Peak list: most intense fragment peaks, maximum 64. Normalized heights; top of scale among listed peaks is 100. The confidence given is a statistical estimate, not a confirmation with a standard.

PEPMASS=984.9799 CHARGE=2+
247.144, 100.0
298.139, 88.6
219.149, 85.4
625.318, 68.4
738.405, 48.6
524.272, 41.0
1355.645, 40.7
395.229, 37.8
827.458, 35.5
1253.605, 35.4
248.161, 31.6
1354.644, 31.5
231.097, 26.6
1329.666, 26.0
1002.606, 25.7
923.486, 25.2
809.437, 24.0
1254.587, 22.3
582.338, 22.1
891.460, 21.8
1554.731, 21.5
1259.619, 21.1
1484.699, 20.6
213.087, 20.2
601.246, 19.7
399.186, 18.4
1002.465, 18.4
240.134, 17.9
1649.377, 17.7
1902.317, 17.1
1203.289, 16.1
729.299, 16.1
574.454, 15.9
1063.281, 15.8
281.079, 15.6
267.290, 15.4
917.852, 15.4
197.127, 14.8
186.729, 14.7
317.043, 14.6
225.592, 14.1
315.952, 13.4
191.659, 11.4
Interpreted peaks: 248.161: y2; 395.229: y3; 524.272: y4; 625.318: y5; 738.405: y6; 809.437: y7; 923.486: y8; 1253.605: y11; 1354.644: y12; 1554.731: y14; 247.144: b2; 219.149: a2; 213.087: internal ET-H2O; 231.097: internal ET; 240.134: internal APA; 298.139: internal PAE; 399.186: internal PAET; 601.246: internal PAETSD; 1355.645: y12 M+1
Candidate: VFAPAETSDQNAITEFTK
Confidence: 99%
Modifications: none
Elemental formula: C87H133N21O31
Calculated mass: 1967.9476 Da
Precursor error: -1.2 ppm
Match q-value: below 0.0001
Observed mass: 1967.945 Da

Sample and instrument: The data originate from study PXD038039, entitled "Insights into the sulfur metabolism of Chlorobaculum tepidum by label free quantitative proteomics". This one is from Chlorobaculum tepidum TLS. Sample details: material: whole cell lysate; time: 40 hours post incubation. enzyme=trypsin. Method used for fragmentation: HCD.